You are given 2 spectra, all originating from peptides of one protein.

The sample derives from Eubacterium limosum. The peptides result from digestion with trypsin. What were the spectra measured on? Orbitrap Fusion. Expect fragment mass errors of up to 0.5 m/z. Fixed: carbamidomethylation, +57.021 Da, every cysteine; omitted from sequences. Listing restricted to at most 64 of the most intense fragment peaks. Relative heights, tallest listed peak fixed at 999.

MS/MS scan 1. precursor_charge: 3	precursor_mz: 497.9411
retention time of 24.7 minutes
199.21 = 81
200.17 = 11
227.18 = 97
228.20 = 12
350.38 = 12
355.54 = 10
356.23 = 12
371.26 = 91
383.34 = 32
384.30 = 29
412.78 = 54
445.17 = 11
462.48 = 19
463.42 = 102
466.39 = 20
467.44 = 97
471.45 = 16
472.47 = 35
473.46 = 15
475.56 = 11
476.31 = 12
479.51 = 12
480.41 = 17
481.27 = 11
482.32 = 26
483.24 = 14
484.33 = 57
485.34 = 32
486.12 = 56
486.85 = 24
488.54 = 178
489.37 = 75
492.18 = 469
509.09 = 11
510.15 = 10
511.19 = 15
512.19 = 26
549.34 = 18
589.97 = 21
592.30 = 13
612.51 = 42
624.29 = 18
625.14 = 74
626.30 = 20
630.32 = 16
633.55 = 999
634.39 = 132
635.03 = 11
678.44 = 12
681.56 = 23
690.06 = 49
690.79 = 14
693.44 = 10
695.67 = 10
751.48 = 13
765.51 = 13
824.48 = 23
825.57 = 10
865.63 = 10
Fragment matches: 633.55 -> y(12)++; 492.18 -> prec-H2O+++; 488.54 -> y(9)-H2O++; 463.42 -> b(9)-H2O++; 227.18 -> b(2); 371.26 -> b(4); 199.21 -> a(2); 690.06 -> y(13)++; 472.47 -> b(9)++; 383.34 -> y(7)++; 482.32 -> b(5)-NH3; 589.97 -> y(11)++
Top hit: LLSGKEVSESMLAK
How sure: very strong, 99%
Alternative assignments: none found

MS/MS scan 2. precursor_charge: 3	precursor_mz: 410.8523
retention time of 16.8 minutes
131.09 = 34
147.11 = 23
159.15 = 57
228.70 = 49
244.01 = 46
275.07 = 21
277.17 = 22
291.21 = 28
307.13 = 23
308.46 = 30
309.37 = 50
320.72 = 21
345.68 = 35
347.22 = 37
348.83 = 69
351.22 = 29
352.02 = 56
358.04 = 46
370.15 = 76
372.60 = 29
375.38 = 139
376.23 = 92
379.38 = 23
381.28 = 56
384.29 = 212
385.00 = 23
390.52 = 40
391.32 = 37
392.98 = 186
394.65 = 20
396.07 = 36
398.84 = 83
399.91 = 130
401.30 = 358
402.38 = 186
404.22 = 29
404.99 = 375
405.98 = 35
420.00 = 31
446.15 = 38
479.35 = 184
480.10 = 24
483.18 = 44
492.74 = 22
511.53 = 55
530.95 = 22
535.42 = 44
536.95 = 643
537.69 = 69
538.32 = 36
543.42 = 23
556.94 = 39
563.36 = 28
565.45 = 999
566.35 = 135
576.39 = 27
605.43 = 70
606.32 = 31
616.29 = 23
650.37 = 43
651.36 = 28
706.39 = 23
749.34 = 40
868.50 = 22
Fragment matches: 565.45 -> y(10)++; 536.95 -> y(9)++; 404.99 -> prec-H2O+++; 479.35 -> y(8)++; 375.38 -> y(6)++ or y(3); 159.15 -> b(2); 650.37 -> y(5); 749.34 -> y(6); 131.09 -> a(2); 147.11 -> y(1)
Top hit: TGDAHVDCLDK
How sure: very strong, 99%
Alternative assignments: none found

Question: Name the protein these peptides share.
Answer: Bifunctional protein FolD (folD, A0AAC9QSF5).

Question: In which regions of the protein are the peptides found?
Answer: LLSGKEVSESMLAK (5-18), TGDAHVDCLDK (253-263).

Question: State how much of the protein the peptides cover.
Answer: The coverage comes to 25 of 300 residues, or 8%.